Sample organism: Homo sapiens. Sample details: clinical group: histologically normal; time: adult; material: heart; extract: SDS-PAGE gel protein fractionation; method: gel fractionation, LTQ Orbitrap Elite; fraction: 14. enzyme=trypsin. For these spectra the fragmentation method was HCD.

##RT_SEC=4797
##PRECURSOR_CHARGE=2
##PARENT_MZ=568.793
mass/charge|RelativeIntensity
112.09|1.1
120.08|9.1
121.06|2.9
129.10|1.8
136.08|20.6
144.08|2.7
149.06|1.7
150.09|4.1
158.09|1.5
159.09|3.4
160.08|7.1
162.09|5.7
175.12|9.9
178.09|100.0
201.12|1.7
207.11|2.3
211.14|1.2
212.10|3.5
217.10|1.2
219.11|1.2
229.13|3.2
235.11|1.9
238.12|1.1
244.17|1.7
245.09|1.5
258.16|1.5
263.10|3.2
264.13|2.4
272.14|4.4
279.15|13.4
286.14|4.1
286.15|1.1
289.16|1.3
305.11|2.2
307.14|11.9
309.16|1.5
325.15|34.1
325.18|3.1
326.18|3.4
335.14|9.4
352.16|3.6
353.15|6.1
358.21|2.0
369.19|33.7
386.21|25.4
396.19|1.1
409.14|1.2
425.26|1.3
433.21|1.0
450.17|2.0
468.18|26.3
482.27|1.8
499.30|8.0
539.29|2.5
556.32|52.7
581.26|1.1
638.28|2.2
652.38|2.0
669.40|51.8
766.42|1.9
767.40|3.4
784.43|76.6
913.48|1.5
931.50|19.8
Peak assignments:
178.09,a1
784.43,y7
556.32,y5
669.40,y6
325.15,a2
369.19,y3-NH3
468.18,b3
386.21,y3
136.08,immonium Y
931.50,y8
175.12,y1
335.14,b2-H2O
120.08,immonium F
499.30,y4
353.15,b2
272.14,y2-NH3
286.14,internal DLG
212.10,internal PN
767.40,y7-NH3
263.10,internal FD
325.18,internal LPN
539.29,y5-NH3
638.28,b5
450.17,b3-H2O
652.38,y6-NH3
766.42,y7-H2O
235.11,internal FD-CO
482.27,y4-NH3
158.09,y1-NH3
913.48,y8-H2O
289.16,y2
211.14,internal LP
112.09,immonium R-NH3
581.26,b4
433.21,internal FDLG
Best match: [Acetyl]-YFDLGLPNR 99%
Formula: C53H77N13O15; From protein: Isocitrate dehydrogenase [NADP], mitochondrial (IDH2, P48735); Order taken from the database: none